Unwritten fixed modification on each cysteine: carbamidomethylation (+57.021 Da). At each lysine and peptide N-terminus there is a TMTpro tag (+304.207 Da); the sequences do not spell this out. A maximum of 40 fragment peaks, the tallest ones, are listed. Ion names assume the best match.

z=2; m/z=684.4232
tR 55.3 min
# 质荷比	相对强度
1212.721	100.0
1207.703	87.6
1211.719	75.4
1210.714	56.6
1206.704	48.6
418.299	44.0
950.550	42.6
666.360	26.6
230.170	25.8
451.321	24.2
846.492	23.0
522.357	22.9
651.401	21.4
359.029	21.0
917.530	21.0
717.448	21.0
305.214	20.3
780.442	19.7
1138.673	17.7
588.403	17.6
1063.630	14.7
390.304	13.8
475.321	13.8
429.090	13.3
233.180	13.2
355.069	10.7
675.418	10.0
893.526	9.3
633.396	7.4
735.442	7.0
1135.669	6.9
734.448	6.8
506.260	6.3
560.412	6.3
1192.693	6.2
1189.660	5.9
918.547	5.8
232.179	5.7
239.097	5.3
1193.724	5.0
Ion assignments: 305.214 is intact tag; 390.304 is a1; 418.299 is b1; 451.321 is y1; 475.321 is b2; 522.357 is y2; 560.412 is a3; 588.403 is b3; 633.396 is y3-H2O; 651.401 is y3; 675.418 is precursor-H2O++; 717.448 is b4; 780.442 is y4; 846.492 is b5; 893.526 is y5; 917.530 is b6; 918.547 is b6 isotope; 950.550 is y6
Possible peptides:
1. LGLEEAK	99%
Chemical formula: C49[13C]14H108N10[15N]4O18 | Theoretical neutral mass: 1366.8317 Da | Precursor error: +0.1 ppm | Intensity explained: 38% | Backbone bonds with an ion: 6 of 6 | From protein: Nebulin (NEB, P20929) | Protein positions: 2760-2766 | Species: Homo sapiens | Measured neutral mass: 1366.832 Da | Stretches of unproven order: none

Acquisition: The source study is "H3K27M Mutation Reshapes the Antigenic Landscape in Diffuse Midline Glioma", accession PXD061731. The specimen is from Homo sapiens. Experimental condition: strain: BT245; material: cells; genotype: H3K27M mutant (parental); health: diffuse midline glioma, H3K27-altered; treatment: untreated; medium: tumour stem medium; extract: HLA class I immunoprecipitation (W6/32). The proteins underwent trypsin digestion. MS/MS on Orbitrap Exploris 480, fragmentation by HCD.